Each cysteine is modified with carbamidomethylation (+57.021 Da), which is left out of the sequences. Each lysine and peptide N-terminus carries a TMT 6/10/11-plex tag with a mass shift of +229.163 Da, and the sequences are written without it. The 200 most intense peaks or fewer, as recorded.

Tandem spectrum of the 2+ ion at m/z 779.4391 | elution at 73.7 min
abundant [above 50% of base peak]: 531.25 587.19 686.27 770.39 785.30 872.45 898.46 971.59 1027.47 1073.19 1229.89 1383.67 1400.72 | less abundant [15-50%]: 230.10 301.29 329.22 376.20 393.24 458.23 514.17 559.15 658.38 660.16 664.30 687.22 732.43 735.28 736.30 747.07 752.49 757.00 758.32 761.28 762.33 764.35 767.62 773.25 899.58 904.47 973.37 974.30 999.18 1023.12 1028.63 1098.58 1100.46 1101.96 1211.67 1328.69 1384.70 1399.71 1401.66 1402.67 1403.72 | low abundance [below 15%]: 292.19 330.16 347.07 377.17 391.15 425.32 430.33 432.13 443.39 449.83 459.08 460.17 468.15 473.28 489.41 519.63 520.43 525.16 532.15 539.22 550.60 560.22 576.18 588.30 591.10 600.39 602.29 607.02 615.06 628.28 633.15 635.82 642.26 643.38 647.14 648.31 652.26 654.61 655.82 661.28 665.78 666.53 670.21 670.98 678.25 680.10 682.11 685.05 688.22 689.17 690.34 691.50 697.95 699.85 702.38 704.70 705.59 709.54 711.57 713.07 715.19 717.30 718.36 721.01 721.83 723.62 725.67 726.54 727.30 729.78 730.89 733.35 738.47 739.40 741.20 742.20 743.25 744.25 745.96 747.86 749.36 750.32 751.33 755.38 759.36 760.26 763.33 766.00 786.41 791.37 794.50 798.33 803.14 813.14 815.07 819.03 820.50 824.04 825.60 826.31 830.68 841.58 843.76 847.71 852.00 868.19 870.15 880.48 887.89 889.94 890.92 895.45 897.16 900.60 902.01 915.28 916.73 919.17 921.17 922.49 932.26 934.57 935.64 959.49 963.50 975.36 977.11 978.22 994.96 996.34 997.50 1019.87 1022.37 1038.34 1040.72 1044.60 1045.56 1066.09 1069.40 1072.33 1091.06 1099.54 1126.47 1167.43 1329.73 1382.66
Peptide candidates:
1. VEEVVLEAIGDR (prob. 99%)
Precursor error: +1.5 ppm | Explained intensity: 38% | Bond coverage: 10 of 11 | Observed mass: 1556.864 Da | Order not shown by the fragments: G10-D11
Assigned peaks: 329.22 [b1], 347.07 [y3], 458.23 [b2], 459.08 [b2 13C], 460.17 [y4], 514.17 [y5-17], 531.25 [y5], 532.15 [y5 13C], 587.19 [b3], 588.30 [b3 13C], 642.26 [y6-18], 658.38 [a4], 660.16 [y6], 661.28 [y6 13C], 686.27 [b4], 687.22 [b4 13C], 755.38 [y7-18], 770.39 [p-18^2], 773.25 [y7], 785.30 [b5], 786.41 [b5 13C], 872.45 [y8], 880.48 [b6-18], 898.46 [b6], 899.58 [b6 13C], 971.59 [y9], 1027.47 [b7], 1028.63 [b7 13C], 1098.58 [b8], 1099.54 [b8 13C], 1100.46 [y10], 1211.67 [b9], 1383.67 [b11], 1384.70 [b11 13C]

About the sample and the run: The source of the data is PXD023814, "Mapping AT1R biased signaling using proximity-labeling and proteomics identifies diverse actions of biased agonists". The specimen is from Homo sapiens. The study maps proteins near the angiotensin II type 1 receptor (AT1R) after stimulation with six ligands of different bias (full agonist, partial agonist, G protein-biased and beta-arrestin-biased agonists) at 90 s, 10 min and 60 min, using APEX peroxidase proximity labeling in receptor-overexpressing cells. Biotinylated proteins were enriched and quantified by multiplexed TMT proteomics, with four independent experiments per time point. Experimental condition: material: cells (streptavidin-enriched proximity-labeled proteins); genotype: doxycycline-inducible AT1R-APEX overexpression; extract: biotin-streptavidin enrichment; method: TMT multiplexed labeling, Orbitrap. The protein sample was treated with trypsin for digestion. These are CID spectra. Fragment m/z values are accurate only to about 0.5.